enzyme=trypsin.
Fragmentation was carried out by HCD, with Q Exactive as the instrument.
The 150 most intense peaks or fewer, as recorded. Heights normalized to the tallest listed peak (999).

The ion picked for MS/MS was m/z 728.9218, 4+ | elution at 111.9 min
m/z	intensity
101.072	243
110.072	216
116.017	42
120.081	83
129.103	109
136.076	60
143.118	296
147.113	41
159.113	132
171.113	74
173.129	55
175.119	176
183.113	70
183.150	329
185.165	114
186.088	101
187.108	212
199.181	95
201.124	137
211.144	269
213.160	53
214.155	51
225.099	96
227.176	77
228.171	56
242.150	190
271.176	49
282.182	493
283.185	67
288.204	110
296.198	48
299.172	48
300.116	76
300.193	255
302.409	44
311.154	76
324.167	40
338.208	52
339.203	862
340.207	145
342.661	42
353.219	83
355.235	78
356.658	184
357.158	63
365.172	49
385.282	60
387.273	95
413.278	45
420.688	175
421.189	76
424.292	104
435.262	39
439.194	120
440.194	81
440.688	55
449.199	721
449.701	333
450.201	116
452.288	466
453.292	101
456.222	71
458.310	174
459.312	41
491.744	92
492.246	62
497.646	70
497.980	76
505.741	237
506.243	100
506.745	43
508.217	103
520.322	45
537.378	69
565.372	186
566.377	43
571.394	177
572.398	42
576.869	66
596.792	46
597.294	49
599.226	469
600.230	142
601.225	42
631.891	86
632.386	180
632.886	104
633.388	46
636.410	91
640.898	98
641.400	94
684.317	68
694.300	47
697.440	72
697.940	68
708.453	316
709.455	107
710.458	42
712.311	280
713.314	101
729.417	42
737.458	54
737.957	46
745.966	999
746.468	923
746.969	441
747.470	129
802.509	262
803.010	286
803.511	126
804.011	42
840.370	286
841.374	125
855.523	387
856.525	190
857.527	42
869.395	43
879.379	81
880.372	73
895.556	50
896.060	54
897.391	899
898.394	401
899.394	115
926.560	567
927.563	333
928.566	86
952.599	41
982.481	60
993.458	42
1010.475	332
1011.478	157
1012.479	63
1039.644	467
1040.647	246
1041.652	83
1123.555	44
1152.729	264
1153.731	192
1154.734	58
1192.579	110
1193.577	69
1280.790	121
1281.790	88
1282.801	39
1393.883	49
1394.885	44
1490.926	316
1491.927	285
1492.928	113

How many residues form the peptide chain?
Length: 26 residues.

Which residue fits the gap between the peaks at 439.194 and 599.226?
The spacing of 160.032 matches cysteine (C) with carbamidomethylation, whose residue mass is 160.031.

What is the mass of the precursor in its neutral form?
A neutral mass of 2911.658 Da follows from (m/z − 1.00728) × 4.

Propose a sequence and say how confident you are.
{"HSVDC[+57.0215]LQGILSVIPLQLLAFHLAVLR": "99%"}

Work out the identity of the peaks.
101.07 imm. Q; 110.07 imm. H; 120.08 imm. F; 143.12 int(GI-CO); 159.11 int(SV-CO); 171.11 int(GI); 173.13 int(LS-CO); 175.12 y1; 183.11 int(LS-H2O); 183.15 int(IP-CO); 185.17 int(VI-CO); 186.09 int(QG); 187.11 int(SV); 199.18 int(IL-CO); 201.12 int(LS); 211.14 int(IP); 213.16 int(VI); 214.16 int(LQ-CO); 225.10 b2; 227.18 int(IL); 242.15 int(LQ); 271.18 y2-NH3; 282.18 int(LSV-H2O); 283.19 int(LSV-H2O) isotope; 288.20 y2; 299.17 int(LQG); 300.12 b5^2; 300.19 int(LSV); 324.17 b3; 339.20 int(PLQ); 340.21 int(PLQ) isotope; 355.24 int(LQL); 356.66 b6^2; 357.16 b6^2 isotope; 387.27 y3; 413.28 int(ILSV); 420.69 b7^2; 421.19 b7^2 isotope; 439.19 b4; 440.69 b8-NH3^2; 449.20 b8^2; 449.70 b8^2 isotope; 450.20 b8^2 2nd isotope; 452.29 int(IPLQ); 453.29 int(IPLQ) isotope; 458.31 y4; 459.31 y4 isotope; 497.65 y13^3; 497.98 y13^3 isotope; 505.74 b9^2; 506.24 b9^2 isotope; 506.75 b9^2 2nd isotope; 520.32 y9^2; 565.37 int(PLQLL); 566.38 int(PLQLL) isotope; 571.39 y5; 572.40 y5 isotope; 576.87 y10^2; 596.79 b11-H2O^2; 597.29 b11-H2O^2 isotope; 599.23 b5; 600.23 b5 isotope; 632.39 y11-NH3^2; 632.89 y11-NH3^2 isotope; 633.39 y11-NH3^2 2nd isotope; 636.41 int(PLQLLA); 640.90 y11^2; 641.40 y11^2 isotope; 684.32 a6; 694.30 b6-H2O; 697.44 y12^2; 697.94 y12^2 isotope; 708.45 y6; 709.46 y6 isotope; 710.46 y6 2nd isotope; 712.31 b6; 713.31 b6 isotope; 737.46 y13-NH3^2; 737.96 y13-NH3^2 isotope; 745.97 y13^2; 746.47 y13^2 isotope; 746.97 y13^2 2nd isotope; 747.47 y13^2 3rd isotope; 802.51 y14^2; 803.01 y14^2 isotope; 803.51 y14^2 2nd isotope; 804.01 y14^2 3rd isotope; 840.37 b7; 841.37 b7 isotope; 855.52 y7; 856.53 y7 isotope; 857.53 y7 2nd isotope; 869.40 a8; 879.38 b8-H2O; 895.56 y16^2; 896.06 y16^2 isotope; 897.39 b8; 898.39 b8 isotope; 899.39 b8 2nd isotope; 926.56 y8; 927.56 y8 isotope; 928.57 y8 2nd isotope; 982.48 a9; 1010.48 b9; 1011.48 b9 isotope; 1012.48 b9 2nd isotope; 1039.64 y9; 1040.65 y9 isotope; 1041.65 y9 2nd isotope; 1123.56 b10; 1152.73 y10; 1153.73 y10 isotope; 1154.73 y10 2nd isotope; 1192.58 b11-H2O; 1193.58 b11-H2O isotope; 1280.79 y11; 1281.79 y11 isotope; 1282.80 y11 2nd isotope; 1393.88 y12; 1394.89 y12 isotope; 1490.93 y13; 1491.93 y13 isotope; 1492.93 y13 2nd isotope

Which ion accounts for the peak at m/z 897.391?
Ion: b8. m/z: 897.391. Corresponds to the first 8 residues (HSVDCLQG), charge 1+.

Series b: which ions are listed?
b2, b3, b4, b5, b6, b7, b8, b9 and b10.